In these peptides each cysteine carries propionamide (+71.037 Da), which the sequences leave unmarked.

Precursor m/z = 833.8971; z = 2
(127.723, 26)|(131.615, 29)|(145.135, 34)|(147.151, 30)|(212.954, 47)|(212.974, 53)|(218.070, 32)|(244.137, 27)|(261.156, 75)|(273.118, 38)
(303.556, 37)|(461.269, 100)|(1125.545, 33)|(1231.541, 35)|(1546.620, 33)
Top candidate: GNTAAQM(ox)CQTLSLNK 0.60
Peak assignments:
  261.156 y2
  461.269 y4
  273.118 b3

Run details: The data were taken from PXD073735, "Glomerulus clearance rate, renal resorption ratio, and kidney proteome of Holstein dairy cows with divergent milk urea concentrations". The specimen is from Bos taurus. Recorded for this sample: strain: German Holstein; material: kidney cortex and medulla; medium: total mixed ration, 15% crude protein. Protease: trypsin. Mass spectrometer used: Q Exactive HF.